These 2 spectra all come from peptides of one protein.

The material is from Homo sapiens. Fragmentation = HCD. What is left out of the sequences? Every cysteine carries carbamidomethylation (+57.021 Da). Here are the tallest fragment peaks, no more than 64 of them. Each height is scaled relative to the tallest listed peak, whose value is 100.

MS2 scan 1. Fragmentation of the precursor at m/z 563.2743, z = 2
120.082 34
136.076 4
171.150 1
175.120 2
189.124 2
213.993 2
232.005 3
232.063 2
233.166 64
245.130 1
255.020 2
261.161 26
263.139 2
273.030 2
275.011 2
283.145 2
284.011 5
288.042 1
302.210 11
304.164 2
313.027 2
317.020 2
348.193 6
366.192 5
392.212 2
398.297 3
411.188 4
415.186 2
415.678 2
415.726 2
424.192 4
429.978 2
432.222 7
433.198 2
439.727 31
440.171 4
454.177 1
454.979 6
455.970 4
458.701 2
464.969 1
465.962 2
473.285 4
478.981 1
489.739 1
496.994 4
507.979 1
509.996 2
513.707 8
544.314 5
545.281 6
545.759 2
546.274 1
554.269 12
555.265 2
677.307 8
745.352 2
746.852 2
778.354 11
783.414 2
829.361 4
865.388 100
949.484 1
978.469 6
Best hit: FLSTNMQER
Match probability: 0.99
Runners-up: none close
Peak labels: y1 (175.120), y2 (304.164), y3 (432.222), y5 (677.307), y6 (778.354), y7 (865.388), y7^2 (433.198), y8 (978.469), y8^2 (489.739), b2 (261.161), b3 (348.193), y7-18^2 (424.192), a2 (233.166), precursor-18^2 (554.269), imm F (120.082)

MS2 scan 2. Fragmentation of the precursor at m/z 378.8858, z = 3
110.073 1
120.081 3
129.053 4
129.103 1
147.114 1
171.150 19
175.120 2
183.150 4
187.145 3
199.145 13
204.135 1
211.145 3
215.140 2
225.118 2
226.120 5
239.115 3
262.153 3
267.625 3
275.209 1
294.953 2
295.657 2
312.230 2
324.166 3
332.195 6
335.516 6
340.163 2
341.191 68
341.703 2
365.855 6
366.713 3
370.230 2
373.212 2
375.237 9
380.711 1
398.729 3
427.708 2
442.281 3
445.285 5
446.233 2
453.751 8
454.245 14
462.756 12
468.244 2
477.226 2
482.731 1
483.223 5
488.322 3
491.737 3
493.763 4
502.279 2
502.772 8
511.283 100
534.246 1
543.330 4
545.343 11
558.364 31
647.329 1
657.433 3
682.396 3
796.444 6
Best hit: LPQNHGLLSR
Match probability: 0.99
Runners-up: none close
Peak labels: y1 (175.120), y2 (262.153), y3 (375.237), y4 (488.322), y5 (545.343), y6^2 (341.703), y7 (796.444), y7^2 (398.729), y8^2 (462.756), y9^2 (511.283), y9^3 (341.191), b2 (211.145), b5^2 (295.657), b6 (647.329), b6^2 (324.166), b7^2 (380.711), y8-18^2 (453.751), y8-17^2 (454.245), y9-18^2 (502.279), y9-17^2 (502.772), a2 (183.150), precursor-17^3 (373.212), internal-PQ (226.120), internal-PQN (340.163), internal-PQNH (477.226), internal-PQNHG (534.246), imm H (110.073)

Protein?
Interferon omega-1 (IFNW1, P05000).

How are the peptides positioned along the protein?
LPQNHGLLSR (26-35), FLSTNMQER (176-184).

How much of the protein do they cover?
19 of 195 residues, which is 10%.